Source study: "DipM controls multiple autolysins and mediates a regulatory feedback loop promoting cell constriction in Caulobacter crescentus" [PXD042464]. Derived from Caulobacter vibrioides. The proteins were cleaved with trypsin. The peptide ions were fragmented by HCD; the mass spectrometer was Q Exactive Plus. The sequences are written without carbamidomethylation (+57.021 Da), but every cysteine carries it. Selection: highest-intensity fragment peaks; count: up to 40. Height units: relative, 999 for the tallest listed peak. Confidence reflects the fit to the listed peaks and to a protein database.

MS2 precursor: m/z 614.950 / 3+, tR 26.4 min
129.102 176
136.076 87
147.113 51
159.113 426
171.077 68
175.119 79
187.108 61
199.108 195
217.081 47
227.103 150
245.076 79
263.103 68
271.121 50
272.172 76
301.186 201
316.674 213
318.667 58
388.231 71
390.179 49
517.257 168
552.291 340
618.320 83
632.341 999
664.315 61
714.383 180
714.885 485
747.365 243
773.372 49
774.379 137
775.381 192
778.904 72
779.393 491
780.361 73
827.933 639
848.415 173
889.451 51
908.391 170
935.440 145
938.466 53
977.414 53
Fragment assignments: y1 147.113, y3 301.186, y6 632.341, y6^2 316.674, y7 747.365, y8 848.415, y9 935.440, b4 517.257, b6^2 390.179, b7 908.391, y1-18 129.102, b2-17 271.121, b8-18 977.414
Top candidate: MRQTFDESTDPSFGPK, 99%
Calculated monoisotopic mass: 1841.8254 Da | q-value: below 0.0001 | From protein: Xaa-pro aminopeptidase (CCNA_01593, A0A0H3C8H0) | Position in protein: 1-16 | Organism: Caulobacter vibrioides | Order not fixed by the main ion series: M1-T4, F5-D6, P11-F13, G14-P15